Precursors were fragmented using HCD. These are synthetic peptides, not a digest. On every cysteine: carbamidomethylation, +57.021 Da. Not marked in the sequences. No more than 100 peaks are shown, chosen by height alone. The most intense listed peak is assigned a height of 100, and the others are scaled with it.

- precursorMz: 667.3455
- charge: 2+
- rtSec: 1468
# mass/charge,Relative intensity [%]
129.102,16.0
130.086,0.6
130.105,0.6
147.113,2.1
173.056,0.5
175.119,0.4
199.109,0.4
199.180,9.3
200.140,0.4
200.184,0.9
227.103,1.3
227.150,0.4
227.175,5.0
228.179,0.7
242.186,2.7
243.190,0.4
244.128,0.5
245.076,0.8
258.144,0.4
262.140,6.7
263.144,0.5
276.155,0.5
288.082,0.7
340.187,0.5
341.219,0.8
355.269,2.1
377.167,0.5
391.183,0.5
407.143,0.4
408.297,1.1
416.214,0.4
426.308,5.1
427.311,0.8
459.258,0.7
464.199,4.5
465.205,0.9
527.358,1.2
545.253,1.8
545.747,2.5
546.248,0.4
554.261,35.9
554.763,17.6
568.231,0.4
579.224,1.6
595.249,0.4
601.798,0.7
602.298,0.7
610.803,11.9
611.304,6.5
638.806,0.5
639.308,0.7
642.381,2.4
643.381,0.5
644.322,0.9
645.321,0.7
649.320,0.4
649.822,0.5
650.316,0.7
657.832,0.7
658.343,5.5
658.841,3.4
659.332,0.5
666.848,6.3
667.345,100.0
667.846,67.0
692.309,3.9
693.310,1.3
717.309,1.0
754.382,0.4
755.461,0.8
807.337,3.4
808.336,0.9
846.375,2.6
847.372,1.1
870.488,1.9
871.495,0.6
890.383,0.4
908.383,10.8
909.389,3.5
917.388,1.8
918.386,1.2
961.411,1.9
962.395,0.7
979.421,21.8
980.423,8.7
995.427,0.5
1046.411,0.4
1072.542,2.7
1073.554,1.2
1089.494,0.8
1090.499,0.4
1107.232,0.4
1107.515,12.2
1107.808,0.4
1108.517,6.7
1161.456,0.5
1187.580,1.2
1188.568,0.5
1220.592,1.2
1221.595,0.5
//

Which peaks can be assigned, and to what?
147.113 = y1 +K | 262.140 = y2 +D | 377.167 = y3 +D | 464.199 = y4 +S | 579.224 = y5 +D | 692.309 = y6 +L | 807.337 = y7 +D | 908.383 = y8 +T | 979.421 = y9 +A | 1107.515 = y10 +K | 554.261 = y10²⁺ | 1220.592 = y11 +L | 610.803 = y11²⁺ | 227.175 = b2 +IL | 355.269 = b3 +K | 426.308 = b4 +A | 527.358 = b5 +T | 642.381 = b6 +D | 755.461 = b7 +L | 870.488 = b8 +D | 1072.542 = b10 +SD | 1187.580 = b11 +D | 129.102 = y1-H2O | 130.086 = y1-NH3 | 244.128 = y2-H2O | 961.411 = y9-H2O | 962.395 = y9-NH3 | 545.253 = y10-H2O²⁺ | 545.747 = y10-NH3²⁺ | 601.798 = y11-H2O²⁺ | 408.297 = b4-H2O | 199.180 = a2 | 658.343 = prec-H2O²⁺ | 667.345 = prec²⁺ | 200.140 = int(KA) | 242.186 = int(LK) | 416.214 = int(KATD) | 130.105 = y1-H2O+i | 200.184 = a2+i | 228.179 = b2+i | 243.190 = int(LK)+i | 263.144 = y2+i | 427.311 = b4+i | 465.205 = y4+i | 546.248 = y10-NH3²⁺+i | 554.763 = y10²⁺+i | 602.298 = y11-H2O²⁺+i | 611.304 = y11²⁺+i | 643.381 = b6+i | 658.841 = prec-H2O²⁺+i | 667.846 = prec²⁺+i | 693.310 = y6+i | 808.336 = y7+i | 871.495 = b8+i | 909.389 = y8+i | 980.423 = y9+i | 1073.554 = b10+i | 1108.517 = y10+i | 1221.595 = y11+i

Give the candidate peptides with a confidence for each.
ILKATDLDSDDK
Confidence: 0.99

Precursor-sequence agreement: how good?
Theoretical m/z 667.3459; mass error -0.6 ppm.

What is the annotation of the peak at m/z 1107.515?
You are looking at y10 at m/z 1107.515, which corresponds to the last 10 residues (KATDLDSDDK), charge 1+.